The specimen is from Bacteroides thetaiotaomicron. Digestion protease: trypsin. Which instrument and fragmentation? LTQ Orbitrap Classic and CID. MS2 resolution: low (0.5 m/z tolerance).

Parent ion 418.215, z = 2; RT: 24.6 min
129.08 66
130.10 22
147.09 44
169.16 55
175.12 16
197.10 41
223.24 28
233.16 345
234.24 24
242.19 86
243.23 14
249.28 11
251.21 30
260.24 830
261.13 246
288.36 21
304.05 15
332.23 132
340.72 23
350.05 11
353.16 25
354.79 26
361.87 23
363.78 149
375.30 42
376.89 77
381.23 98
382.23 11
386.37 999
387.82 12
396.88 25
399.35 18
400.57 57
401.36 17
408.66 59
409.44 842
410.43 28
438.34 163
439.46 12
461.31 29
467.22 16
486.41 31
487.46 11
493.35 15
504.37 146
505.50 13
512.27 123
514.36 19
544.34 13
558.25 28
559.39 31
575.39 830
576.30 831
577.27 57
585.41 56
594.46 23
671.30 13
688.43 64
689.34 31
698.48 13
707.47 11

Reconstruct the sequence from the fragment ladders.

Given a precursor m/z of 418.215 and a charge of 2+, the neutral mass equals 834.415 Da.

From a start of water plus a proton (19.018), the y ions read from the C-terminal end:
y1 147.09: +128.07 = K/Q
y2 260.24: +113.15 = L/I
y3 375.30: +115.06 = D
y4 504.37: +129.07 = E
y5 575.39: +71.02 = A
y6 688.43: +113.04 = L/I
Taking the last y ion from MH+ leaves 146.99 = possibly F, or M(+15.99)

b series, reading in from the N-terminus, initial value a proton (1.007):
b(n) 332.23: +331.22 = a gap that this step does not resolve
b(n) 461.31: +129.08 = E
b(n) 576.30: +114.99 = D
b(n) 689.34: +113.04 = L/I
From the final b ion to the whole peptide (MH+ minus water): 128.07 = K/Q

That gives {146.99}LAEDL(K/Q); these steps do not settle the rest. L stands for leucine or isoleucine, which have the same mass.

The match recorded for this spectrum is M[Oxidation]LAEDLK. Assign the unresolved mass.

- M[Oxidation]: calculated 147.035, observed 146.99
Calculated mass 834.416 Da; observed 834.415 Da.

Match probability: 99%
Peak annotations: {"y1-H2O": 129.08, "y1": 147.09, "a2": 233.16, "y2-H2O": 242.19, "y2": 260.24, "y5²⁺": 288.36, "b3": 332.23, "y3": 375.30, "precursor-H2O²⁺": 409.44, "b4": 461.31, "y4-H2O": 486.41, "y4-H2O isotope": 487.46, "y4": 504.37, "y4 isotope": 505.50, "y5": 575.39, "b5": 576.30, "b5 isotope": 577.27, "y6": 688.43, "b6": 689.34}